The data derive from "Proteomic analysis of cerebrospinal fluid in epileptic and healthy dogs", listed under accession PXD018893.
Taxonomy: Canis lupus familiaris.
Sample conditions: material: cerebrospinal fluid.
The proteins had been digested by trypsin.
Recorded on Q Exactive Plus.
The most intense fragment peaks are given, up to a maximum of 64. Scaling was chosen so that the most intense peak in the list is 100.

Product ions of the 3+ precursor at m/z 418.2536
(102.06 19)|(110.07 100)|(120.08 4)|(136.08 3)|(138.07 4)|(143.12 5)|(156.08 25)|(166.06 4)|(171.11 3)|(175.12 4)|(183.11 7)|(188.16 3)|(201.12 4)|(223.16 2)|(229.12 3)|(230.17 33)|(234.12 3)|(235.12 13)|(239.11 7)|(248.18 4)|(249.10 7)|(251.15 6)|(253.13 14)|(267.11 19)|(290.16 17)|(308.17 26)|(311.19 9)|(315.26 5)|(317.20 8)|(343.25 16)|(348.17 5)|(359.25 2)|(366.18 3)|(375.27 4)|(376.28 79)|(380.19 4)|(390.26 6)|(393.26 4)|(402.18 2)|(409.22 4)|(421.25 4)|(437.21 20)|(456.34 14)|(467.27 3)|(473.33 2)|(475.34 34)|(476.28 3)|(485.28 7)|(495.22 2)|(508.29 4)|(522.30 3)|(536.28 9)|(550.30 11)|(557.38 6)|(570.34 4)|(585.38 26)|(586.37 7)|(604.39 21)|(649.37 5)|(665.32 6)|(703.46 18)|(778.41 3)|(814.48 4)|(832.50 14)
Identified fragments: 376.28 y(1)+ +K(tmt), 475.34 y(2)+ +V, 604.39 y(3)+ +E, 703.46 y(4)+ +V, 832.50 y(5)+ +E, 485.28 y(6)++ +H, 570.34 y(8)++ +GL, 171.11 b(2)+ +IG, 421.25 b(4)+ +LH, 550.30 b(5)+ +E, 649.37 b(6)+ +V, 778.41 b(7)+ +E, 359.25 y(1)-NH3+, 586.37 y(3)-H2O+, 814.48 y(5)-H2O+, 476.28 y(6)-H2O++, 143.12 a(2)+, 393.26 a(4)+, 522.30 a(5)+, 201.12 internal-EV-CO, 223.16 internal-LH-CO, 229.12 internal-EV, 239.11 internal-HE-CO, 249.10 internal-HE-H2O, 251.15 internal-LH, 267.11 internal-HE, 308.17 internal-GLH, 348.17 internal-HEV-H2O, 366.18 internal-HEV, 380.19 internal-LHE, 437.21 internal-GLHE, 495.22 internal-HEVE, 102.06 imm E, 110.07 imm H, 230.17 intact tag
Matches:
#1 IGLHEVEVK(tmt) [confident, 99%]
PTMs: a TMT 6/10/11-plex tag on K9; Calculated mass: 1251.7390 Da; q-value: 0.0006; Stretches of unproven order: none